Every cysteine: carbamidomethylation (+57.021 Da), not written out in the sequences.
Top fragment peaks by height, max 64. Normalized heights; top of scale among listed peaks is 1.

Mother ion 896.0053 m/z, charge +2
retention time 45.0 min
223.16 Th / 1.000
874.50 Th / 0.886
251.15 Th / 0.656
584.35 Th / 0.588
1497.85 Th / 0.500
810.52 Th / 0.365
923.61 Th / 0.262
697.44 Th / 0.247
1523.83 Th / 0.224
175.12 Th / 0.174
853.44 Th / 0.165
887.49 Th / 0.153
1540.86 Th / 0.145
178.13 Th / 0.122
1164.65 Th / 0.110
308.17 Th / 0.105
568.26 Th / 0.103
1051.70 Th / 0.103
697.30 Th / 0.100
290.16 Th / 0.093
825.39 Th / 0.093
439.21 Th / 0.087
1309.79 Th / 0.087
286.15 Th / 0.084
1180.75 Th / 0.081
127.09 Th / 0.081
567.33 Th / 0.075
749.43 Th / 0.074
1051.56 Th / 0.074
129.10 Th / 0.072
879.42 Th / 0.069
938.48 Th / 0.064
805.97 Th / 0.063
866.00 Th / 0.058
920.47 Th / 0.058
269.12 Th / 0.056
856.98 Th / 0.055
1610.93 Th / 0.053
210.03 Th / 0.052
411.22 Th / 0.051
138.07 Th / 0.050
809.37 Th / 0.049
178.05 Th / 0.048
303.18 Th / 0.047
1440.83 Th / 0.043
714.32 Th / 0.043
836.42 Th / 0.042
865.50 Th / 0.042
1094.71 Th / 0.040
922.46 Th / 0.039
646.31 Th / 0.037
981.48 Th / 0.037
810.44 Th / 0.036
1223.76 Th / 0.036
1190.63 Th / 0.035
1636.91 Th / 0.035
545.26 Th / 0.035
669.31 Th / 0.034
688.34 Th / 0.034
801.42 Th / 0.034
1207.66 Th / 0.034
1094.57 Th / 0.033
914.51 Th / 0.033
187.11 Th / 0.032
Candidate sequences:
- HIGMEEK[Carbamyl]ILLPAIQR (probable, 90%)
Elemental formula: C79H135N23O22S
Calculated monoisotopic mass: 1789.9873 Da
Explained intensity: 58%
Cleavages seen: 11 of 14
Protein match: Hemerythrin-like domain-containing protein (NITINOP_0167, A0A0S4KLA6)
Protein's organism: Candidatus Nitrospira
Residues the ladder does not order: H1-I2, P11-I13
Peak identities: 175.12 (y1) | 223.16 (a2) | 251.15 (b2) | 286.15 (y2-NH3) | 290.16 (b3-H2O) | 303.18 (y2) | 308.17 (b3) | 411.22 (a4) | 439.21 (b4) | 567.33 (y5-NH3) | 568.26 (b5) | 584.35 (y5) | 669.31 (a6) | 697.30 (b6) | 697.44 (y6) | 810.52 (y7) | 887.49 (parent-NH3^2) | 923.61 (y8) | 981.48 (b8) | 1094.57 (b9) | 1094.71 (y9) | 1190.63 (b10-NH3) | 1207.66 (b10) | 1223.76 (y10) | 1523.83 (y13-NH3) | 1540.86 (y13) | 1636.91 (y14-NH3)

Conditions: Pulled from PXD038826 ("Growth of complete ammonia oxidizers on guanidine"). The biological material was derived from Candidatus Nitrospira inopinata. Cells lysed in urea/thiourea, reduced with DTT, alkylated with iodoacetamide, trypsin digested, desalted on C18 ZipTips; nanoLC-MS on Q Exactive HF, Orbitrap MS 350-1550 m/z at 120,000 resolution. The peptides come from proteins digested with trypsin. The mass spectrometer used was Q Exactive HF, with HCD as the fragmentation method.